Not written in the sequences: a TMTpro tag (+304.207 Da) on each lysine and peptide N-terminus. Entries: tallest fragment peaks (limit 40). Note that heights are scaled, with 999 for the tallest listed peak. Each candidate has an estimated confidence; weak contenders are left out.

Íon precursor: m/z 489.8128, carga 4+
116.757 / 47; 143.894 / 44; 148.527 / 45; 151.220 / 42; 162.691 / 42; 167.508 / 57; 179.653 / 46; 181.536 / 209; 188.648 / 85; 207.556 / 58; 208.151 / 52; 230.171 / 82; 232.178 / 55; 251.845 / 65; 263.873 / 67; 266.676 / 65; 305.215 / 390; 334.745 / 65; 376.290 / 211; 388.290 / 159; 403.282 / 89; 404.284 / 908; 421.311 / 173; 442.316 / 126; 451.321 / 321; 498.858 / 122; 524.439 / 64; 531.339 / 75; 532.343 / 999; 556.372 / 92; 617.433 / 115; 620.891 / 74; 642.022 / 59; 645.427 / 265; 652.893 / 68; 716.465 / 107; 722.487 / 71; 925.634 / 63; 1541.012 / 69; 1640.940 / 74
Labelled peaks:
ion	m/z
b2	532.34
b1	404.28
cleaved tag	305.22
y1	451.32
b3	645.43
a1	376.29
y2++	442.32
y3++	498.86
a3	617.43
b4	716.47
y4++	556.37
y5++	620.89
Proposed sequence: VQLAEDLKK
Confidence: firm
Modified residues: only the fixed ones | Elemental formula: C70[13C]21H157N15[15N]6O24 | Theoretical neutral mass: 1955.2237 Da | Matched intensity: 64% | Cleavages seen: 8 of 8 | Order not shown by the fragments: none

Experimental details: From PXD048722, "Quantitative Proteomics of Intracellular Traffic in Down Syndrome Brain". The sample is from Mus musculus. Sample details: strain: Ts65Dn x B6C3F1 offspring; material: cerebral cortex synaptic fraction; extract: Triton-insoluble synaptic fraction. The proteins had been digested by trypsin. Measured on Orbitrap Fusion.